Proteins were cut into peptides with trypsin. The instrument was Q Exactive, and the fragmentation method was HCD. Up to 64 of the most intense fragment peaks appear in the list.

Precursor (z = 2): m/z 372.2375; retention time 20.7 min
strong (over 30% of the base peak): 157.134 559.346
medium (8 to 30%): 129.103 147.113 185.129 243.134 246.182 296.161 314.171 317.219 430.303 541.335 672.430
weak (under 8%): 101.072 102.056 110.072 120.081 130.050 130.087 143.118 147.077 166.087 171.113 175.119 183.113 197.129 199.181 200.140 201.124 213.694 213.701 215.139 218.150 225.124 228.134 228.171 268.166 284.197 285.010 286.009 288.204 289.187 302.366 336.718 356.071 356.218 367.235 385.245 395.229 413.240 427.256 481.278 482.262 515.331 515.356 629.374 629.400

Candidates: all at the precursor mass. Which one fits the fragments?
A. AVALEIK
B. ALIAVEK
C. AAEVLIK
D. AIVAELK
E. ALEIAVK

ALEIAVK, candidate E. Looking at matched b and y ions, we get 4 for A, 5 for B, 3 for C, 6 for D and 10 for E.

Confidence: almost certain
Assigned peaks: 157.134 is a2 | 559.346 is y5 | 185.129 is b2 | 314.171 is b3 | 147.113 is y1 | 430.303 is y4 | 317.219 is y3 | 246.182 is y2 | 541.335 is y5-H2O | 672.430 is y6 | 129.103 is y1-H2O | 243.134 is int. LE | 296.161 is b3-H2O | 215.139 is int. LE-CO | 130.087 is y1-NH3 | 413.240 is int. EIAV | 427.256 is b4 | 143.118 is int. AV-CO | 102.056 is immonium E | 228.171 is y2-H2O | 336.718 is y6++ | 356.218 is int. LEI | 225.124 is int. LE-H2O | 171.113 is int. AV | 284.197 is int. IAV